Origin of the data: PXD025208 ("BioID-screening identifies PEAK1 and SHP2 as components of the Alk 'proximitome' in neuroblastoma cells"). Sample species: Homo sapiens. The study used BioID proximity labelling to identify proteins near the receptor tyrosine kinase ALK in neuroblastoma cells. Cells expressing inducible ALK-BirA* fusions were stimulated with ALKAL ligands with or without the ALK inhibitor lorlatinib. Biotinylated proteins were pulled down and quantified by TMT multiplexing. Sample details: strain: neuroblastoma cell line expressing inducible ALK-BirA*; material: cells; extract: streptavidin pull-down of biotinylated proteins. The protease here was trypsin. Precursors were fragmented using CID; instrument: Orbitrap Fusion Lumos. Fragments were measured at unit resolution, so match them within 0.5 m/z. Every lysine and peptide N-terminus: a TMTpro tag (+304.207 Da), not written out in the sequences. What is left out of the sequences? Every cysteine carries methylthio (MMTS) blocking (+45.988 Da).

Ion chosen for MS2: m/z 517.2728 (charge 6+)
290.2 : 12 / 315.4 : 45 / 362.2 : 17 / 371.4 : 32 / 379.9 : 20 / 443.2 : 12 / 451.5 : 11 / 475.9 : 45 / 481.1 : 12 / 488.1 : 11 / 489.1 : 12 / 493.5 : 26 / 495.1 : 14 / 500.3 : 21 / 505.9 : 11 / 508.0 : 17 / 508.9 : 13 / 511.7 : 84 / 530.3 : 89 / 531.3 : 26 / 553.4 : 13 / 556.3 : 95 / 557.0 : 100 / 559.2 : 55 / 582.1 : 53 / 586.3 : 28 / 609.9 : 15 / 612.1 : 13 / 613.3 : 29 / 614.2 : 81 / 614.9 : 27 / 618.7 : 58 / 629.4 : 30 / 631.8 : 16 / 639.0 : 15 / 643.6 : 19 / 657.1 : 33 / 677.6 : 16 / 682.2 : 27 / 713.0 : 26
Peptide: GPAVEGGHVNMAFSQSNPPSELHK
Certainty: 99%
Calculated mass: 3097.5900 Da | Bonds covered: 9 of 23 | Protein's organism: Homo sapiens | Measured neutral mass: 3097.593 Da
What each peak is:
362.2  b1
508.0  y6 2+
530.3  b3
531.3  b3 isotope
556.3  y7 2+
559.2  y12 3+
612.1  b10 2+
629.4  b4
657.1  y9 2+
677.6  b11 2+
713.0  b12 2+